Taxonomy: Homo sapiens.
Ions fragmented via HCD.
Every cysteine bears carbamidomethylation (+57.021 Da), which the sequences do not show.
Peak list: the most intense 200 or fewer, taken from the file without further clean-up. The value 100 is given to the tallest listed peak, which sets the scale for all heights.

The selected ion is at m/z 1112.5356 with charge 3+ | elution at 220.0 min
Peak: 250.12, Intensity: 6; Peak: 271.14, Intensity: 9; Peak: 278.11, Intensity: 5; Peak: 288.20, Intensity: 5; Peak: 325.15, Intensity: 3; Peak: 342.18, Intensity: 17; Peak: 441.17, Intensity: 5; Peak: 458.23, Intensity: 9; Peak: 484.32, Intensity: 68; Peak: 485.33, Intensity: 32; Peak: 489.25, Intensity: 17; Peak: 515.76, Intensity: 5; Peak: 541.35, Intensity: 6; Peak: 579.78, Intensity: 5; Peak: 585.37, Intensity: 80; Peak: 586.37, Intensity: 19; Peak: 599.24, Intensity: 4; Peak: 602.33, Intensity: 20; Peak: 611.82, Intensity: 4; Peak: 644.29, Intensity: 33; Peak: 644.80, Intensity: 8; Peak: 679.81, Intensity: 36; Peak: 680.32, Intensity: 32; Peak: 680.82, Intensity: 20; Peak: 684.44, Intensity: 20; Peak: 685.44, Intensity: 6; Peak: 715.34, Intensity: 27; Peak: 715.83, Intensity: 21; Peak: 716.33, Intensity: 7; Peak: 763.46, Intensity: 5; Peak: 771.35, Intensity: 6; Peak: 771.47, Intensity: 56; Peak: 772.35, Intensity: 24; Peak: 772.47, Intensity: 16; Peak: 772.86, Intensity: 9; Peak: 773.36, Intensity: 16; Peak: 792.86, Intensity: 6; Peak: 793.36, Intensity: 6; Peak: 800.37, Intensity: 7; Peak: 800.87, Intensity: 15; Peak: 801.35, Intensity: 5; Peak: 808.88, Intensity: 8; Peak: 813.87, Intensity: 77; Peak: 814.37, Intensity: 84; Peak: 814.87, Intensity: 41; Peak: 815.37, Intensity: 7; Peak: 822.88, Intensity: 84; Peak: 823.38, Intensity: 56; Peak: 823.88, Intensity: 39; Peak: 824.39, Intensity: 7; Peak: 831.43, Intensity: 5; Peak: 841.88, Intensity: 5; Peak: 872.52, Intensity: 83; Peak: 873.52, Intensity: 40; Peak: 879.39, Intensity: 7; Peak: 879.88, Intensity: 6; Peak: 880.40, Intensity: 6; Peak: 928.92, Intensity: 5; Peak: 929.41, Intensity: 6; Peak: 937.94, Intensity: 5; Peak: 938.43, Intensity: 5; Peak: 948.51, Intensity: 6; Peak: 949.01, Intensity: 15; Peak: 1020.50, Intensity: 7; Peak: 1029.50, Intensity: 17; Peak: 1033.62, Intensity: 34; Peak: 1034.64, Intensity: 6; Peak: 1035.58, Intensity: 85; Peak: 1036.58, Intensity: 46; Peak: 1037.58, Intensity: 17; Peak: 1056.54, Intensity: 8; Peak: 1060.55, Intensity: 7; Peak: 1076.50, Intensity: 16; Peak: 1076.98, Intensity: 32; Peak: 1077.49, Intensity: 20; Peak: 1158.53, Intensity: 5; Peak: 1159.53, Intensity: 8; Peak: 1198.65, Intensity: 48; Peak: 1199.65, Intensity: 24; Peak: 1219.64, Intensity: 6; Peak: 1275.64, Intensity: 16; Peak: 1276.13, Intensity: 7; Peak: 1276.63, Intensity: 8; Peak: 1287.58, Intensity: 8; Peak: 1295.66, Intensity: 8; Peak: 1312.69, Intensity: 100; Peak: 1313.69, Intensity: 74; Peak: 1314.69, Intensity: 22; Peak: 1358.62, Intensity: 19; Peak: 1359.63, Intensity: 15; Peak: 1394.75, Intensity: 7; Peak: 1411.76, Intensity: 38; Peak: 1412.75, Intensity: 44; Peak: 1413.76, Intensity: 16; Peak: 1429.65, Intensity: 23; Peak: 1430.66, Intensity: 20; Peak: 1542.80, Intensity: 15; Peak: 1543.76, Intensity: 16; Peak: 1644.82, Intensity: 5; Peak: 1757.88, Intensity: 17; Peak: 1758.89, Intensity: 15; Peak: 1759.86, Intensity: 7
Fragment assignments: 288.20: y2 | 484.32: y4 | 585.37: y5 | 684.44: y6 | 771.47: y7 | 872.52: y8 | 1035.58: y9 | 1198.65: y10 | 1312.69: y11 | 1411.76: y12 | 1542.80: y13 | 1757.88: y15 | 831.43: b7 | 1295.66: y11-NH3 | 1394.75: y12-NH3 | 250.12: int. NY-CO | 278.11: int. NY | 485.33: y4 13C | 586.37: y5 13C | 685.44: y6 13C | 772.47: y7 13C | 873.52: y8 13C | 1036.58: y9 13C | 1037.58: y9 13C2 | 1199.65: y10 13C | 1313.69: y11 13C | 1314.69: y11 13C2 | 1758.89: y15 13C
ID: KNQAFIEMN(+0.98)TEEAANTMVNYYTSVTPVLR
Conf.: 0.60
Other candidates: KNQAFIEMNTEEAAN(+0.98)TMVNYYTSVTPVLR [0.10]; KN(+0.98)QAFIEMNTEEAANTMVNYYTSVTPVLR [0.10]; other [0.20]
Localization is not certain.
Measured neutral mass: 3334.585 Da